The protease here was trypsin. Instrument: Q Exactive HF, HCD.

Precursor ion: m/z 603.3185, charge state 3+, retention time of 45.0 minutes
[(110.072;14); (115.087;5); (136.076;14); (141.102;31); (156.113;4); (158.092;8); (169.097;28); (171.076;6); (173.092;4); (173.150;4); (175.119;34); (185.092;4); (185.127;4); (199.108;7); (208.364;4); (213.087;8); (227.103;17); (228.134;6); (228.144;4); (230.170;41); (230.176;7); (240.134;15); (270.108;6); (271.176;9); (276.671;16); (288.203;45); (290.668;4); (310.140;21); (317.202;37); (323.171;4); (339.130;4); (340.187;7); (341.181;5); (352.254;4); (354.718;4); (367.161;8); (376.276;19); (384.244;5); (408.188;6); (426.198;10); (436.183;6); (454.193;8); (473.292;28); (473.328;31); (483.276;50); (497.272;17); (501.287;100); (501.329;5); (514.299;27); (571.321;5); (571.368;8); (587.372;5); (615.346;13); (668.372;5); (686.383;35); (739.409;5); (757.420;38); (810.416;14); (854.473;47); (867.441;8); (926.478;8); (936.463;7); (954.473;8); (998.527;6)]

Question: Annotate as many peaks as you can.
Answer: 175.119: y1 +R; 288.203: y2 +I; 514.299: y4 +PE; 615.346: y5 +T; 686.383: y6 +A; 757.420: y7 +A; 854.473: y8 +P; 998.527: y10 +GS; 317.202: b1 +(+229.16)-S; 501.287: b3 +PS; 810.416: b6 +PPD; 867.441: b7 +G; 954.473: b8 +S; 158.092: y1-NH3; 271.176: y2-NH3; 497.272: y4-NH3; 668.372: y6-H2O; 739.409: y7-H2O; 483.276: b3-H2O; 936.463: b8-H2O; 473.292: a3; 926.478: a8; 141.102: int PA-CO; 169.097: int PA; 173.092: int AT; 185.092: int PS; 199.108: int TP; 213.087: int PD; 227.103: int PE; 240.134: int PAA; 270.108: int PDG; 310.140: int PPD; 340.187: int PEI; 341.181: int PAAT; 367.161: int PPDG; 454.193: int PPDGS; 230.170: whole tag

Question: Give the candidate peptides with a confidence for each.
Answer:
* (+229.16)-SPSPPDGSPAATPEIR (confidence 99%)

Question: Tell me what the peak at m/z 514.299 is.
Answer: The peak at m/z 514.299 is the ion y4, which here means the last 4 residues (PEIR), charge 1+.

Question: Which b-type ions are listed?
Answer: b1, b3, b6, b7 and b8.

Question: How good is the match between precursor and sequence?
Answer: The deviation from the calculated m/z of 603.3178 is +1.2 ppm.